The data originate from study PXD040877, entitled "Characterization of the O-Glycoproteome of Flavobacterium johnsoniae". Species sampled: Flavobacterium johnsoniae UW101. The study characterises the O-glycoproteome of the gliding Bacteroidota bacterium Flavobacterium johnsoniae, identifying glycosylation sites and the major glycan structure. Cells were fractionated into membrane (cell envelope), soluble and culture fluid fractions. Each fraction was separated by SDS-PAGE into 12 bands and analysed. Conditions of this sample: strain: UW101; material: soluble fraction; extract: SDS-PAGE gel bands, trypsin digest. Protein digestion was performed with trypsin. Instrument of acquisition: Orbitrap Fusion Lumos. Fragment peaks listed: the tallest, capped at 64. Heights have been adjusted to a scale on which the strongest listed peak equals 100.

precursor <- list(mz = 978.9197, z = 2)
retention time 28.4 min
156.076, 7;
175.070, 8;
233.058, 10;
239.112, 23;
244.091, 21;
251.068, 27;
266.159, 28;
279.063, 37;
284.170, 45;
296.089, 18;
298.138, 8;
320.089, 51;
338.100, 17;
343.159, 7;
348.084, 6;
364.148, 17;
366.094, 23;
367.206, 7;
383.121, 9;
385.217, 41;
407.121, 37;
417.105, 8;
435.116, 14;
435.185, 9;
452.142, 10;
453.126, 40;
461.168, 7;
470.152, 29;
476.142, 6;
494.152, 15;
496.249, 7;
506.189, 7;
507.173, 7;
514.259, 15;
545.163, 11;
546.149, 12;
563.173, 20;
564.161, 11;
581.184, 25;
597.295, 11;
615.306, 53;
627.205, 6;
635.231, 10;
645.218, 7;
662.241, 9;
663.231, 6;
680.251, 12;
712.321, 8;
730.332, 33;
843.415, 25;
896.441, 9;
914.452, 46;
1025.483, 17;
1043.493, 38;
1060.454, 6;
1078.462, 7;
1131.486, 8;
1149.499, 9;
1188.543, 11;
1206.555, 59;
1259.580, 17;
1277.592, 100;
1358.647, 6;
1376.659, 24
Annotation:
284.170,y2
385.217,y3
514.259,y4
615.306,y5
730.332,y6
843.415,y7
914.452,y8
1043.493,y9
1206.555,y10
1277.592,y11
1376.659,y12
175.070,b2
338.100,b3
453.126,b4
581.184,b5
680.251,b6
266.159,y2-H2O
367.206,y3-H2O
496.249,y4-H2O
597.295,y5-H2O
712.321,y6-H2O
896.441,y8-H2O
1025.483,y9-H2O
1188.543,y10-H2O
1259.580,y11-H2O
1358.647,y12-H2O
320.089,b3-H2O
435.116,b4-H2O
563.173,b5-H2O
564.161,b5-NH3
662.241,b6-H2O
663.231,b6-NH3
233.058,SM[+31.9898]-H2O internal
239.112,TH internal
244.091,DQ internal
251.068,SM[+31.9898] internal
279.063,M[+31.9898]D internal
343.159,DQV internal
348.084,SM[+31.9898]D-H2O internal
364.148,AYE internal
366.094,SM[+31.9898]D internal
407.121,M[+31.9898]DQ internal
435.185,AYEA internal
494.152,SM[+31.9898]DQ internal
506.189,M[+31.9898]DQV internal
Rank 1: SSM[+31.9898]DQVAYEALDTETHK - fairly confident, 90%
PTMs: dioxidation on M3
Molecular formula: C80H125N21O34S
Precursor error: -8.7 ppm
Source protein: Lipid/polyisoprenoid-binding YceI-like domain-containing protein (Fjoh_1781, A5FJ05)
Position in protein: 86-102